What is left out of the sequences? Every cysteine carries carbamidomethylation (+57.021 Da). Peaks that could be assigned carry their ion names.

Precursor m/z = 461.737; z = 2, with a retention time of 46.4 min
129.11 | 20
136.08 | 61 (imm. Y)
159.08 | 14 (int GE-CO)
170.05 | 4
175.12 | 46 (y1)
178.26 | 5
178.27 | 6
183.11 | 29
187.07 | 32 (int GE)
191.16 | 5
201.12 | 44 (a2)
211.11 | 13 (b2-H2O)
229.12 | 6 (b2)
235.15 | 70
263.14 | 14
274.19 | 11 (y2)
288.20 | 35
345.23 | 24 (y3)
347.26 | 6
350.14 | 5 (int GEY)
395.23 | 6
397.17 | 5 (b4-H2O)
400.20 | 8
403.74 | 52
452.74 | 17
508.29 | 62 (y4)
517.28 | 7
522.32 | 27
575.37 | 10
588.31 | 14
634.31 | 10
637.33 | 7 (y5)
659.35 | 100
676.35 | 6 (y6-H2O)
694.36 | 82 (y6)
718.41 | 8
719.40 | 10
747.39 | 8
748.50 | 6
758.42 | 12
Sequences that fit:
- EVGEYAVR	high, 99%
Molecular formula: C40H63N11O14
Cleavages seen: 6 of 7
From protein: Transcription-repair-coupling factor (mfd, Q2K8F7)
Residues: 162-169
Species: Rhizobium etli
Precursor neutral mass: 921.459 Da
Probably mixed in: YVAANDLR, charge 2, m/z 461.25; its peaks: b2 263.14, y2 288.20, y4 517.28, y5 588.31, y6 659.35, y7 758.42

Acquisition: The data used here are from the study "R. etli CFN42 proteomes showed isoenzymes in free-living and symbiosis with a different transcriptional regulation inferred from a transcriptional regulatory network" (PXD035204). Biological source: Rhizobium etli CFN 42. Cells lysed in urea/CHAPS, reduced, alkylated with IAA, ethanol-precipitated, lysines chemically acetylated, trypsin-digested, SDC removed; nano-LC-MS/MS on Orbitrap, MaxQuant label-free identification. Conditions of this sample: strain: CFN42; material: bacteroids from root nodules; setting: symbiosis with Phaseolus vulgaris; time: 18 days post-inoculation. The enzyme used for digestion was trypsin. The fragmentation method was HCD, and the measurements were made on LTQ.